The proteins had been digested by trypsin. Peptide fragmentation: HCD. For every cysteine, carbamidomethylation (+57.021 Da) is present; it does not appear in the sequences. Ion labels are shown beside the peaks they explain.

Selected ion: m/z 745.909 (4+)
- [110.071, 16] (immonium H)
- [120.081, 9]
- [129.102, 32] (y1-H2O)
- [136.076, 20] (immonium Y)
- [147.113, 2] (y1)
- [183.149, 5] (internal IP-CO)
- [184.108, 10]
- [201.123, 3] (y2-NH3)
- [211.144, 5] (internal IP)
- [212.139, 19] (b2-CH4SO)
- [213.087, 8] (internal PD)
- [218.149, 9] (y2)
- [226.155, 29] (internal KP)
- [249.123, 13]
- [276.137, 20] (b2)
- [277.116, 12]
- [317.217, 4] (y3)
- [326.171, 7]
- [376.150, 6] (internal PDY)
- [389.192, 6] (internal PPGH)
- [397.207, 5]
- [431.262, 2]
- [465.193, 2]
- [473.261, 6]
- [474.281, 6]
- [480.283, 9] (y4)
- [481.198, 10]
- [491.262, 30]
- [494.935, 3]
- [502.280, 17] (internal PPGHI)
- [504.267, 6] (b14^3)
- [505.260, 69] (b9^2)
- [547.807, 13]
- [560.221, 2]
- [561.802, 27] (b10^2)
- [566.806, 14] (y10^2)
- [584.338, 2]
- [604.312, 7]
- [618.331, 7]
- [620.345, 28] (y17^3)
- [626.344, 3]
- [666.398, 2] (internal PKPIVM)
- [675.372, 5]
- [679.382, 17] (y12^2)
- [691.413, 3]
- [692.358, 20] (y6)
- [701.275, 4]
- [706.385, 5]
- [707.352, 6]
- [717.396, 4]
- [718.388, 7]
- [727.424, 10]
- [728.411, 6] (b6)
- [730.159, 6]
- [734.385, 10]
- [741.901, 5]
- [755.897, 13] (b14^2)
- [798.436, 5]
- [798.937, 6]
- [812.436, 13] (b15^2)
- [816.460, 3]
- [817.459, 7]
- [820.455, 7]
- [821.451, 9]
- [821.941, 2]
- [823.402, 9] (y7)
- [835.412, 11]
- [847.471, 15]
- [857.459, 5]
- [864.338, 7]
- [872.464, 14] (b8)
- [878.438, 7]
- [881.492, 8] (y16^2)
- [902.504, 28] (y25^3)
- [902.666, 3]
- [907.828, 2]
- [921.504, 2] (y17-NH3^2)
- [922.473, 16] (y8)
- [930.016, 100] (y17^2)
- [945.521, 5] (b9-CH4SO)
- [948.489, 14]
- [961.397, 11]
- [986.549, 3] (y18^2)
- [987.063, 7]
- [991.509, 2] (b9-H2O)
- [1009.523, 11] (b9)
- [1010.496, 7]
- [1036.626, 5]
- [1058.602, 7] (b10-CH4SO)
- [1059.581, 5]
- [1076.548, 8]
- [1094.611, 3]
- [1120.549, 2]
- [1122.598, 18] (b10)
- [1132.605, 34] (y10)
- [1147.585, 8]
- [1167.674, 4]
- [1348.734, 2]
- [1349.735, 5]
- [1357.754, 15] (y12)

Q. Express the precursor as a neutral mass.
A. The value is 2979.607 Da, the product of (m/z − 1.00728) and 4.

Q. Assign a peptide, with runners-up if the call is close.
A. {"M(ox)KPELLSGHIPPGHIPKPIVMPDYVAK": "99%"}

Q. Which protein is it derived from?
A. MARVEL domain-containing protein 2 (MARVELD2, Q8N4S9), residues 419 to 445.

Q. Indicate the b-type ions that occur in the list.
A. b2, b6, b8, b9, b10, b14 and b15.

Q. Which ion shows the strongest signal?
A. Ion: y17^2. m/z: 930.016. Corresponds to the last 17 residues (PPGHIPKPIVMPDYVAK), charge 2+.